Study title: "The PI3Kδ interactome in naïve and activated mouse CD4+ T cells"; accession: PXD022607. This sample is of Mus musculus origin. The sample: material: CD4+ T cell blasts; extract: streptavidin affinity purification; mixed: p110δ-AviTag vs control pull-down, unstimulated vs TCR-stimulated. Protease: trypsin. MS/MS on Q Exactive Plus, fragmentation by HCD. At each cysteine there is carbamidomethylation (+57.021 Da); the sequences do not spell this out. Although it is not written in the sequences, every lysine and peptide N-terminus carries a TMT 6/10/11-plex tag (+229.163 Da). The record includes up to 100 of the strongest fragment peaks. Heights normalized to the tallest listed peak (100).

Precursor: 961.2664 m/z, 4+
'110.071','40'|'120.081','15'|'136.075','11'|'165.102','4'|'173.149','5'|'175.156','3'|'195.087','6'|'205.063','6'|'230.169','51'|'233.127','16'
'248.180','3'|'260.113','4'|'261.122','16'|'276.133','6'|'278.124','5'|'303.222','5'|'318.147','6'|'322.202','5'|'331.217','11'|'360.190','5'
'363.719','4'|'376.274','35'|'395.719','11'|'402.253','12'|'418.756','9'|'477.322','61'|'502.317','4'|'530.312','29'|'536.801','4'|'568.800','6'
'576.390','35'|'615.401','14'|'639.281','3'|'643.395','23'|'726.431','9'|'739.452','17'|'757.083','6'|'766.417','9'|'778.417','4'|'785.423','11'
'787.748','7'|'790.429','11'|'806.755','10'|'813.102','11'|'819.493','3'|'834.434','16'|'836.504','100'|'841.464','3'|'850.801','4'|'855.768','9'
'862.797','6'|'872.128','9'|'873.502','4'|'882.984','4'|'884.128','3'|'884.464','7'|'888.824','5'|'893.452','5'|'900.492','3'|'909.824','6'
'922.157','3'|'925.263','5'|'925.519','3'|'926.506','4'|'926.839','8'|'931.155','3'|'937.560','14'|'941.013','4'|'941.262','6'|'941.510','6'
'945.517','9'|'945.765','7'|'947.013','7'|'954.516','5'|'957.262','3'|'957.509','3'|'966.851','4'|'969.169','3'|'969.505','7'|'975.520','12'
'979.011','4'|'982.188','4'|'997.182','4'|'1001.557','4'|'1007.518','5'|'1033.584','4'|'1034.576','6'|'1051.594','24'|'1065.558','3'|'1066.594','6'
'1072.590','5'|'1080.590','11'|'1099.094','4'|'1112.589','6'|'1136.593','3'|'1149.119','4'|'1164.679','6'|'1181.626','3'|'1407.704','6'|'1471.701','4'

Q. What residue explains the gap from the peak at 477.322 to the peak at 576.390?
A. It works out to 99.068, which fits valine (V) (residue mass 99.068).

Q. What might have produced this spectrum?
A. TAQIM(ox)FQAYGDKQGPLHGM(ox)LINTPYVTK 99%

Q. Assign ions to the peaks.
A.
836.504 y(5)
477.322 y(2)
230.169 tag ion
110.071 imm(H)
576.390 y(3)
376.274 y(1)
530.312 b(3)
1051.594 y(7)
643.395 b(4)
739.452 y(4)
261.122 internal PY
233.127 internal PY-CO
120.081 imm(F)
937.560 y(6)
615.401 a(4)
402.253 b(2)
136.075 imm(Y)
790.429 b(5)
331.217 b(1)
806.755 b(18)+++
726.431 b(5)-CH4SO
855.768 b(19)+++
418.756 y(5)++
926.839 y(21)+++ 13C
969.505 b(22)+++ 13C
787.748 b(17)+++
205.063 internal GM(ox)
1164.679 y(8)
276.133 internal FQ
1034.576 y(7)-NH3
195.087 internal HG
1112.589 b(16)++
318.147 internal GM(ox)L
1407.704 b(11)-CH4SO
1072.590 b(8)-CH4SO
1007.518 b(14)++
360.190 internal PYV
303.222 a(1)
1001.557 b(7)-CH4SO
502.317 a(3)
926.506 y(21)+++
1033.584 y(7)-H2O
873.502 b(6)-CH4SO
979.011 b(13)++
1471.701 b(11)
1136.593 b(8)
1065.558 b(7)
969.169 b(22)+++
931.155 b(21)+++

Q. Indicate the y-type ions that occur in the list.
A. y1, y2, y3, y4, y5, y6, y7, y8 and y21.